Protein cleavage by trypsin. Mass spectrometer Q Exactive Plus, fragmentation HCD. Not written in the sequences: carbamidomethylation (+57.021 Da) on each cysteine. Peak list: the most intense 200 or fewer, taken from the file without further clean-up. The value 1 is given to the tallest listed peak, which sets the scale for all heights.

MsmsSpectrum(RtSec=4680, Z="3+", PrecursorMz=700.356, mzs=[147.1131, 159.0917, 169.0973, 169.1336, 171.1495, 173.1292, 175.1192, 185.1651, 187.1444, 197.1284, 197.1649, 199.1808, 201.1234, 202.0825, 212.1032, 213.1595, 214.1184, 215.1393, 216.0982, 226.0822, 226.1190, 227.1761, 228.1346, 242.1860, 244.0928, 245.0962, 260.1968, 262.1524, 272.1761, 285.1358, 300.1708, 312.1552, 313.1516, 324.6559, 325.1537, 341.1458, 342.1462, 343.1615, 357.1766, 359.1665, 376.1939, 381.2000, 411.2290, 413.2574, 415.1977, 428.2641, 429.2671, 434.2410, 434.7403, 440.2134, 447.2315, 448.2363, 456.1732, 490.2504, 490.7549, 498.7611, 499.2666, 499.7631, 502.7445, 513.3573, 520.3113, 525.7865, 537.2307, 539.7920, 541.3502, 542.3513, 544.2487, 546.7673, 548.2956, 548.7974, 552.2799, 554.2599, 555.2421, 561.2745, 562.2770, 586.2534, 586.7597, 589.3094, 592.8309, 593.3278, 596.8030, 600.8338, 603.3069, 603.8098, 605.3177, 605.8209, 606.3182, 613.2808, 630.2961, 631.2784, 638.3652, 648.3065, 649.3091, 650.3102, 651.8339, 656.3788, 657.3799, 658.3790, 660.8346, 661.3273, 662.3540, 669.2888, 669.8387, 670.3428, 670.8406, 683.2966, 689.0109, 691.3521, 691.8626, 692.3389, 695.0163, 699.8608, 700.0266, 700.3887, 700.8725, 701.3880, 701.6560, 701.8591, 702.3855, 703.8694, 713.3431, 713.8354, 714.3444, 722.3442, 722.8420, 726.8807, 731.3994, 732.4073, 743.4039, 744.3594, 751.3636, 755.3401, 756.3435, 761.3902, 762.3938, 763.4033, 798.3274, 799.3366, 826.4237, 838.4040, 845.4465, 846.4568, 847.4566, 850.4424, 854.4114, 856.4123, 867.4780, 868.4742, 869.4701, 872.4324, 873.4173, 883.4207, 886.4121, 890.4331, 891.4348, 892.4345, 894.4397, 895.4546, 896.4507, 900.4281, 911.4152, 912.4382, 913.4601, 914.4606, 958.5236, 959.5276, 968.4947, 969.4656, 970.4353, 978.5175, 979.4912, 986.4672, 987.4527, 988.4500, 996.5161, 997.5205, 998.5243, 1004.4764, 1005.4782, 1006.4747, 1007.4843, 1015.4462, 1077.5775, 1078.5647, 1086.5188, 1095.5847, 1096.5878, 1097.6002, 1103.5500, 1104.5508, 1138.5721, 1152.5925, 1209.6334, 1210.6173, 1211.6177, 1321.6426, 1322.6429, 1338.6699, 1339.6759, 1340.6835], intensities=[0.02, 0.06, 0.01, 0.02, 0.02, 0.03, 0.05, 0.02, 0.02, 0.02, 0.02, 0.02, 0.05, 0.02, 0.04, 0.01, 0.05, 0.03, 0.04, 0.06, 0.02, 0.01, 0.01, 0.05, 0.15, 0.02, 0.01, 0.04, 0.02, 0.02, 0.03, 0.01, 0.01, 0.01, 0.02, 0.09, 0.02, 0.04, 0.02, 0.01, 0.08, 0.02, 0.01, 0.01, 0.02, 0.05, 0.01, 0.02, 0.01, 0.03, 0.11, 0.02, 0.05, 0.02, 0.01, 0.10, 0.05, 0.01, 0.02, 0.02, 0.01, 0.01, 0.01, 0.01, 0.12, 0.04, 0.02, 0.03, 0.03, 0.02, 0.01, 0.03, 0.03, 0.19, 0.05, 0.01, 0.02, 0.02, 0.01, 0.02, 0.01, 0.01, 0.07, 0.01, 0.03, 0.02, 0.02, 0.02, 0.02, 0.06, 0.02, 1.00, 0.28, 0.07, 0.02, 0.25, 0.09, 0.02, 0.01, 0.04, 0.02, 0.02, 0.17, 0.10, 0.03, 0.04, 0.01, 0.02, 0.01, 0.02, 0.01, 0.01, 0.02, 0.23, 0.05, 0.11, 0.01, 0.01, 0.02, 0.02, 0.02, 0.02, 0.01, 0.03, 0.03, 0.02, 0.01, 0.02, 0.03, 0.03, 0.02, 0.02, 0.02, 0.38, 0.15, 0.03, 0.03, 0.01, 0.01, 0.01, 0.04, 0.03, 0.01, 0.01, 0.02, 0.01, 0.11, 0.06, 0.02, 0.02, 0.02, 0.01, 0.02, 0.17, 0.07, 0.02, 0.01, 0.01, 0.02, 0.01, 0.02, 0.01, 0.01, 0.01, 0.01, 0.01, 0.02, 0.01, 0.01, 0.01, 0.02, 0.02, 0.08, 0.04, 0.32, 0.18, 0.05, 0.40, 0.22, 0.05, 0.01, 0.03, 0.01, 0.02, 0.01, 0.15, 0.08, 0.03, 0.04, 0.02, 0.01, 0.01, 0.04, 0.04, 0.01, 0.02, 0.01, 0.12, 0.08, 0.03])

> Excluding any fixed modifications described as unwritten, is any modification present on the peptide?
Negative.

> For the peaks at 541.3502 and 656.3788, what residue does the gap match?
The difference is 115.0286, which corresponds to aspartate (D), residue mass 115.0269.

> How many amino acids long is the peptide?
Residue count: 18.

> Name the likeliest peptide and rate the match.
KIWLDPNEVNEISNANSR (confident)

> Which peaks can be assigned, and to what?
175.1192: y1, 262.1524: y2, 376.1939: y3, 447.2315: y4, 561.2745: y5, 648.3065: y6, 324.6559: y6++, 761.3902: y7, 381.2000: y7++, 890.4331: y8, 1004.4764: y9, 502.7445: y9++, 1103.5500: y10, 552.2799: y10++, 722.3442: y13++, 242.1860: b2, 428.2641: b3, 541.3502: b4, 656.3788: b5, 867.4780: b7, 434.2410: b7++, 996.5161: b8, 498.7611: b8++, 1095.5847: b9, 548.2956: b9++, 1209.6334: b10, 605.3177: b10++, 1338.6699: b11, 669.8387: b11++, 359.1665: y3-NH3, 544.2487: y5-NH3, 630.2961: y6-H2O, 631.2784: y6-NH3, 744.3594: y7-NH3, 986.4672: y9-H2O, 987.4527: y9-NH3, 1086.5188: y10-NH3, 713.3431: y13-H2O++, 713.8354: y13-NH3++, 638.3652: b5-H2O, 850.4424: b7-NH3, 979.4912: b8-NH3, 490.2504: b8-NH3++, 1077.5775: b9-H2O, 1078.5647: b9-NH3, 596.8030: b10-NH3++, 1321.6426: b11-NH3, 660.8346: b11-H2O++, 661.3273: b11-NH3++, 513.3573: a4, 173.1292: int IS-CO, 201.1234: int IS, 202.0825: int SN, 212.1032: int PN, 214.1184: int VN, 216.0982: int NE-CO, 226.0822: int NE-H2O, 244.0928: int NE, 272.1761: int IW-CO, 300.1708: int IW, 325.1537: int NEV-H2O, 341.1458: int PNE, 343.1615: int NEV, 357.1766: int NEI, 413.2574: int IWL, 415.1977: int WLD, 440.2134: int LDPN, 456.1732: int DPNE, 554.2599: int PNEVN, 683.2966: int PNEVNE, 159.0917: Imm-W, 245.0962: int NE isotope, 342.1462: int PNE isotope, 429.2671: b3 isotope, 434.7403: b7++ isotope, 448.2363: y4 isotope, 490.7549: b8-NH3++ isotope, 499.2666: b8++ isotope, 542.3513: b4 isotope, 548.7974: b9++ isotope, 562.2770: y5 isotope, 605.8209: b10++ isotope, 606.3182: b10++ 2nd isotope, 649.3091: y6 isotope, 650.3102: y6 2nd isotope, 657.3799: b5 isotope, 658.3790: b5 2nd isotope, 670.3428: b11++ isotope, 670.8406: b11++ 2nd isotope, 722.8420: y13++ isotope, 762.3938: y7 isotope, 763.4033: y7 2nd isotope, 868.4742: b7 isotope, 869.4701: b7 2nd isotope, 891.4348: y8 isotope, 892.4345: y8 2nd isotope, 988.4500: y9-NH3 isotope, 997.5205: b8 isotope, 998.5243: b8 2nd isotope, 1005.4782: y9 isotope, 1006.4747: y9 2nd isotope, 1007.4843: y9 3rd isotope, 1096.5878: b9 isotope, 1097.6002: b9 2nd isotope, 1104.5508: y10 isotope, 1322.6429: b11-NH3 isotope, 1339.6759: b11 isotope, 1340.6835: b11 2nd isotope